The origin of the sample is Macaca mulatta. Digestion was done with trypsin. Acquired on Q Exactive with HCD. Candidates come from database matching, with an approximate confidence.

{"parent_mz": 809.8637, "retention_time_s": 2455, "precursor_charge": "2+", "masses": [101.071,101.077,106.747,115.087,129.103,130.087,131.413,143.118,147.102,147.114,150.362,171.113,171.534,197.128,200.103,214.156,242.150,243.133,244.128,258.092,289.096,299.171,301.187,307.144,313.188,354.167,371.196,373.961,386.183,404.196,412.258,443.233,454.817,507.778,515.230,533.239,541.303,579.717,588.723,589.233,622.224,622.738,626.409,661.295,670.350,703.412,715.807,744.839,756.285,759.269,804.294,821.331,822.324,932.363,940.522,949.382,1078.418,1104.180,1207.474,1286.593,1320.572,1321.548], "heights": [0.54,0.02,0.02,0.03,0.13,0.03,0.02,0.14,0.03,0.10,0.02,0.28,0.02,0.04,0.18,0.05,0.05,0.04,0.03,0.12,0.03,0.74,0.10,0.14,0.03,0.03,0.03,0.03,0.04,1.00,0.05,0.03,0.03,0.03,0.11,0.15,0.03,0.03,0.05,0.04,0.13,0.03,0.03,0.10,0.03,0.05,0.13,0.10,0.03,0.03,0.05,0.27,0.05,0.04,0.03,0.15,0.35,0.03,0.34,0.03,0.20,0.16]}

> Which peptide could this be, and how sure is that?
1. VAQLEEQC[Carbamidomethyl]QEPC[Carbamidomethyl]K (0.99)

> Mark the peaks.
101.07 imm Q
129.10 y1-H2O
130.09 y1-NH3
143.12 a2
147.11 y1
171.11 b2
200.10 internal AQ
214.16 internal QL-CO
242.15 internal QL
243.13 internal LE
258.09 internal PC[Carbamidomethyl]
289.10 internal QC[Carbamidomethyl]
299.17 b3
307.14 y2
313.19 internal AQL
371.20 internal QLE
404.20 y3
412.26 b4
515.23 y4-H2O
533.24 y4
541.30 b5
661.30 y5
670.35 b6
715.81 y11-H2O^2+
804.29 y6-NH3
821.33 y6
932.36 y7-NH3
949.38 y7
1078.42 y8
1207.47 y9
1320.57 y10

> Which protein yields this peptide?
Fibrinogen gamma chain (EGK_16177, F6UYY8), residues 154 to 166 (not unique: other genes encoding it, 1).